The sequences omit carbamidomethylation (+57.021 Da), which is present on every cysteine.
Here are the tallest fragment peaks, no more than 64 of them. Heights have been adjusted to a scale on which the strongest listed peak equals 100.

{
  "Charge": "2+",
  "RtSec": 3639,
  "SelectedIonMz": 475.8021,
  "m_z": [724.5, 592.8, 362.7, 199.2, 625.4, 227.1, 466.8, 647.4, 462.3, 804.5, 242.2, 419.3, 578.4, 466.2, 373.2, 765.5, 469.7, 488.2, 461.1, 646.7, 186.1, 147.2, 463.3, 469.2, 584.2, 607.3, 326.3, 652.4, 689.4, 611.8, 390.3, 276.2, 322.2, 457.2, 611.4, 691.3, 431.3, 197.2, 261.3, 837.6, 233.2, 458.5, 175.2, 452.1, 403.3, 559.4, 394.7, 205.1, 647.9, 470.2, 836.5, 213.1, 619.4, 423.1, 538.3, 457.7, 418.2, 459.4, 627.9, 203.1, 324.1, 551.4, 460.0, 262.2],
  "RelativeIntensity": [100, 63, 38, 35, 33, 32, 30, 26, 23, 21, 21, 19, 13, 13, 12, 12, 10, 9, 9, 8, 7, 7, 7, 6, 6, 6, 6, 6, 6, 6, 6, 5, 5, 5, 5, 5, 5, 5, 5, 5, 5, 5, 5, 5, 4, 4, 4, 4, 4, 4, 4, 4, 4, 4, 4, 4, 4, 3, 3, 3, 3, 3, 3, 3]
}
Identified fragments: y1 = 147.2 | y3 = 373.2 | y4 = 488.2 | y5 = 625.4 | y6 = 724.5 | y6++ = 362.7 | y7 = 837.6 | y7++ = 419.3 | b2 = 227.1 | b3 = 326.3 | b4 = 463.3 | b5 = 578.4 | b7 = 804.5 | y2-H2O = 242.2 | y5-H2O = 607.3 | a2 = 199.2 | p-H2O++ = 466.8
ID: LLVHDLIK [secure]
Mods: none | Molecular formula: C45H79N11O11 | Monoisotopic mass: 949.5961 Da | Matched intensity: 54% | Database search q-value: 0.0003 | Species: Prymnesium parvum | Measured neutral mass: 949.590 Da

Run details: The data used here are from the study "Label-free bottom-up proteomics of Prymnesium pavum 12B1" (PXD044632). Sample organism: Prymnesium parvum. The sample: strain: 12B1; material: lyophilized cell pellet; extract: tryptic peptides (urea/SDS lysate). Digestion: trypsin. Run on Orbitrap Fusion, fragmented with CID. Fragment masses are of low resolution, good to about 0.5 m/z.